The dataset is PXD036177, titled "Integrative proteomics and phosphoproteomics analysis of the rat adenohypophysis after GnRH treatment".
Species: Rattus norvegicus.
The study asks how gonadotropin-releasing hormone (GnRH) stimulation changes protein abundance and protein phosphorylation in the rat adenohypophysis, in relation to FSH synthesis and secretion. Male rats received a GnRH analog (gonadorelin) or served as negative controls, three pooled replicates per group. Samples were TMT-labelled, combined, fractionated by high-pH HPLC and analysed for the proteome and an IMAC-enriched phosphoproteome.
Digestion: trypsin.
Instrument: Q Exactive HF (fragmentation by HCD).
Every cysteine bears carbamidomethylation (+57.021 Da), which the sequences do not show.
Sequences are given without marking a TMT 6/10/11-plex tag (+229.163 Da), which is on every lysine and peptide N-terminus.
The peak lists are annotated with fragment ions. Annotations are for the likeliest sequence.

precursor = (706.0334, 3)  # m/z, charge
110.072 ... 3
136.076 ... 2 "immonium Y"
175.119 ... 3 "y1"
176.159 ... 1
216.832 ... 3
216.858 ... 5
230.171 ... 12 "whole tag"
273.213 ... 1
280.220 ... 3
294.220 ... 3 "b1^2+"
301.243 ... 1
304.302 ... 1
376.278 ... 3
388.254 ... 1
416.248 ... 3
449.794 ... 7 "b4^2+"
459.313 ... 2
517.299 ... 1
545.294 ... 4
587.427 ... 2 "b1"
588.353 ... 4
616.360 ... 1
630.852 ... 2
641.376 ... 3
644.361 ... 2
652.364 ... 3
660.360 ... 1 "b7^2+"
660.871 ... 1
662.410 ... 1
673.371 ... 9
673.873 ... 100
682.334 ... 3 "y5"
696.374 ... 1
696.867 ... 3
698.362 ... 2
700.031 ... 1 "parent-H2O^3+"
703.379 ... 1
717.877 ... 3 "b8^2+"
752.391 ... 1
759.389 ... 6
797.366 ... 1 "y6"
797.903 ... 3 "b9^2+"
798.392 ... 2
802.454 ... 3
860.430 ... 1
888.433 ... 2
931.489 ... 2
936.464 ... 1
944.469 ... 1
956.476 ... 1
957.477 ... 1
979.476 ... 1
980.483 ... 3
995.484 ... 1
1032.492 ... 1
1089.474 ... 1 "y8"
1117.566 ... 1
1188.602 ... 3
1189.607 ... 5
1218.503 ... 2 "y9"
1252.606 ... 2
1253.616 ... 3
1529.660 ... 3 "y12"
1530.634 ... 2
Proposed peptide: KPVDQ(+0.98)YEDCYLAR
ID confidence: fair, 70%
Lower-ranked matches: anything else - speculative, 30%
Observed mass: 2115.078 Da